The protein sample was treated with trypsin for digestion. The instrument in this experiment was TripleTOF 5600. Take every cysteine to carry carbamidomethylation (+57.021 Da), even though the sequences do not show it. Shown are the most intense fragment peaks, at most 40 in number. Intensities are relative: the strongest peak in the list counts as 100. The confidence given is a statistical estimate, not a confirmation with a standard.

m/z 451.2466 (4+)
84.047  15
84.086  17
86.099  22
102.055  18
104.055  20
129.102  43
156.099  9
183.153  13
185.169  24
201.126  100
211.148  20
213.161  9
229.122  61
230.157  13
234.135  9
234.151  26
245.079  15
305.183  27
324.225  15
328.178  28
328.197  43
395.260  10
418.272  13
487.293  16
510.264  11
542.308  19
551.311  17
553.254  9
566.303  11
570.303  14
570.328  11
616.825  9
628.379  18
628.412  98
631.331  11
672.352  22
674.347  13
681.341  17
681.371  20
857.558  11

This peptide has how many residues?
Peptide length = 16 residues.

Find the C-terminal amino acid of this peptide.
It is lysine (K).

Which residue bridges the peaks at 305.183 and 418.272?
A residue mass of 113.084, that of leucine or isoleucine (L/I), matches the observed gap of 113.089.

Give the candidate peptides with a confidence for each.
DIVIEMEDTKPLLASK - 99%

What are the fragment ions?
Imm-L/I 86.099; Imm-E 102.055; Imm-M 104.055; y1-H2O 129.102; a2 201.126; IV internal 213.161; b2 229.122; ED internal 245.079; y3 305.183; y4 418.272; y10-H2O 2+ 542.308; y10 2+ 551.311; b5 570.303; y11 2+ 616.825; y6 628.412; y12-H2O 2+ 672.352; y12 2+ 681.341; y8 857.558

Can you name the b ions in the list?
b2 and b5.